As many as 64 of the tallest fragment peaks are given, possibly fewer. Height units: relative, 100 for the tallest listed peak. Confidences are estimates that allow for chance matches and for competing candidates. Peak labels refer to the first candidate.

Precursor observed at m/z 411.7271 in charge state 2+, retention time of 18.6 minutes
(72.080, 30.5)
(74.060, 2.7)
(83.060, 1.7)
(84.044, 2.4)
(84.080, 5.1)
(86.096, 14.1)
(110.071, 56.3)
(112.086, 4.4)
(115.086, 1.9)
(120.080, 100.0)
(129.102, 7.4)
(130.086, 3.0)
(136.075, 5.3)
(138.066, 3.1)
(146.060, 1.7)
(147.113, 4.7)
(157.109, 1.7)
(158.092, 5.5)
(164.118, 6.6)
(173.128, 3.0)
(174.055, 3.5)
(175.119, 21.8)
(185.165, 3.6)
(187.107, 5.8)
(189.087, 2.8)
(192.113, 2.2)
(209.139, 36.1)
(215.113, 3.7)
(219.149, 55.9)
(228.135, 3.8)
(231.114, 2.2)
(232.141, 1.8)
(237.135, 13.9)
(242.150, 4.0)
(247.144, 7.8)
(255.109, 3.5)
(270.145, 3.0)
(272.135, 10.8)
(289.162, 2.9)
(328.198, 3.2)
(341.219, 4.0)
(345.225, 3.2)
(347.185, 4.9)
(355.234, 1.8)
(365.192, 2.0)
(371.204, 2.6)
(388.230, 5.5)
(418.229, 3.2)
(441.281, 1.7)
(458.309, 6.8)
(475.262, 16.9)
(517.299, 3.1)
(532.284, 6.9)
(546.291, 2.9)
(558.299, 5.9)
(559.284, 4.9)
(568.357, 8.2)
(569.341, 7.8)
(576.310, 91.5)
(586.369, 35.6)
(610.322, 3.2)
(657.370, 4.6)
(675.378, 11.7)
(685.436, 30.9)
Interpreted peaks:
* 175.119 = y1 +R
* 289.162 = y2 +N
* 388.230 = y3 +V
* 475.262 = y4 +S
* 576.310 = y5 +T
* 675.378 = y6 +V
* 247.144 = b2 +FV
* 157.109 = y1-H2O
* 158.092 = y1-NH3
* 272.135 = y2-NH3
* 371.204 = y3-NH3
* 558.299 = y5-H2O
* 559.284 = y5-NH3
* 657.370 = y6-H2O
* 219.149 = a2
* 187.107 = internal-SV
* 189.087 = internal-TS
* 72.080 = imm(V)
* 74.060 = imm(T)
* 112.086 = imm(R-NH3)
* 120.080 = imm(F)
Ranked matches:
- FVTSVNR - 99%
Bond coverage: 6 of 6
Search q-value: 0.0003
Protein match: Bacterial alpha-2-macroglobulin MG10 domain-containing protein (TGME49_288000, S8EWM8)
Residues: 2449-2455
Measured neutral mass: 821.440 Da
Order taken from the database: none

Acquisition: Origin (species): Toxoplasma gondii ME49. Proteins were digested with trypsin. The peptides were measured on Orbitrap Eclipse.